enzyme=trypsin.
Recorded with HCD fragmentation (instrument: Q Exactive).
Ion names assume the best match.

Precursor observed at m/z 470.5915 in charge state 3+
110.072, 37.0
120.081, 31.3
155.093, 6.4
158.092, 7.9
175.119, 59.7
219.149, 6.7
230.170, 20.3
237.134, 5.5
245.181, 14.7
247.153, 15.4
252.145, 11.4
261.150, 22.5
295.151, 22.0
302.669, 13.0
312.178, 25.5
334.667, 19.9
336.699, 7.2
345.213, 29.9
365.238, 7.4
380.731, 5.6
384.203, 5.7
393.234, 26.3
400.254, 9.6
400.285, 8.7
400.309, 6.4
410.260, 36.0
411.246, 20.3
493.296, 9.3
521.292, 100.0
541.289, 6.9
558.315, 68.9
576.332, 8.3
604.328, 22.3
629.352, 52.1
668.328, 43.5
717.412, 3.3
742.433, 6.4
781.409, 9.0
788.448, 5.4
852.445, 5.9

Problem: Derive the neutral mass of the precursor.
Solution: Using (m/z − 1.00728) × 3, the mass is 1408.753 Da.

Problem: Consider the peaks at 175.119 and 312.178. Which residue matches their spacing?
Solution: Peak-to-peak difference 137.059; matches histidine (H), residue mass 137.059.

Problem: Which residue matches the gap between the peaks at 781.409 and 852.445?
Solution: The observed gap, 71.036, agrees with the residue mass of alanine (A), 71.037.

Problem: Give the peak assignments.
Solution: 175.119 is y1; 312.178 is y2; 411.246 is y3; 558.315 is y4; 629.352 is y5; 742.433 is y6; 393.234 is b1; 521.292 is b2; 668.328 is b3; 781.409 is b4; 852.445 is b5; 158.092 is y1-NH3; 295.151 is y2-NH3; 541.289 is y4-NH3; 604.328 is b3-CH4SO; 717.412 is b4-CH4SO; 788.448 is b5-CH4SO; 365.238 is a1; 493.296 is a2; 237.134 is int(VH); 384.203 is int(FVH); 110.072 is imm. H; 120.081 is imm. F; 230.170 is intact tag

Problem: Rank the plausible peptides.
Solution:
  (+229.16)-YQM(+15.99)LAFVHR 99%

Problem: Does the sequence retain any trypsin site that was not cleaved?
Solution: None were missed.

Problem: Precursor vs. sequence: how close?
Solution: The mass error is +2.7 ppm, as the calculated m/z is 470.5902.